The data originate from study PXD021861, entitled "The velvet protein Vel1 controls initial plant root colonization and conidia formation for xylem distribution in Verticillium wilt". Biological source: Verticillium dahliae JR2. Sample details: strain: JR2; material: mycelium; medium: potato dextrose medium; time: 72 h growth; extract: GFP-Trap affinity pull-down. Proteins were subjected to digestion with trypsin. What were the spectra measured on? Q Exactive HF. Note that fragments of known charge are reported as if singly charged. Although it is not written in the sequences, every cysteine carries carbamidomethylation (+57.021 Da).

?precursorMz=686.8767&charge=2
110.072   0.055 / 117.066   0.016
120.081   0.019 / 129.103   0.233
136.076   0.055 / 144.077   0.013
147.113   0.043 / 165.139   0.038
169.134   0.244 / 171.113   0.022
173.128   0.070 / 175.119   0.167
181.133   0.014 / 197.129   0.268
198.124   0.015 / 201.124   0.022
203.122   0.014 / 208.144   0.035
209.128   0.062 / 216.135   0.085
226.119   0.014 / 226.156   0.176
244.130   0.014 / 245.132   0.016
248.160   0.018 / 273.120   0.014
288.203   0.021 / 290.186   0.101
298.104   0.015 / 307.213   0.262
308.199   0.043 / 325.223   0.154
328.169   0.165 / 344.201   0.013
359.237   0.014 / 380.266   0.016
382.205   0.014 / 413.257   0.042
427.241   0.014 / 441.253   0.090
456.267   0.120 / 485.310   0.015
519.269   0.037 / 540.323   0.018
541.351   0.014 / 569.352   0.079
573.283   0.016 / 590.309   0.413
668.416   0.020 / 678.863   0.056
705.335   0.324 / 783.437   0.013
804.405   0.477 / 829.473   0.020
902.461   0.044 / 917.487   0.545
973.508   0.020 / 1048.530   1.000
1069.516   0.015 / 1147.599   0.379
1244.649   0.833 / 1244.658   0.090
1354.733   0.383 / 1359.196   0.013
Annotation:
m/z 1048.530: y9
m/z 1244.649: y11
m/z 917.487: y8
m/z 804.405: y7
m/z 590.309: y5
m/z 1147.599: y10
m/z 705.335: y6
m/z 197.129: int. PV
m/z 307.213: b3-H2O
m/z 169.134: int. PV-CO
m/z 226.156: b2
m/z 175.119: y1
m/z 328.169: int. PVM
m/z 325.223: b3
m/z 456.267: b4
m/z 441.253: int. PVML
m/z 569.352: b5
m/z 209.128: b2-NH3
m/z 308.199: b3-NH3
m/z 519.269: y4
m/z 208.144: b2-H2O
m/z 288.203: y2
m/z 668.416: b6
m/z 540.323: int. PVMLV
m/z 245.132: int. ML
m/z 573.283: y5-NH3
m/z 541.351: a5
m/z 359.237: y3
m/z 783.437: b7
m/z 344.201: int. VML
Match: KPVMLVDACAIR
Certainty: very strong
Modified residues: only the fixed ones
Formula: C59H105N17O16S2
Precursor mass error: +1.6 ppm
Bonds covered: 11 of 11
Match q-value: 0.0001
Neutral mass: 1371.739 Da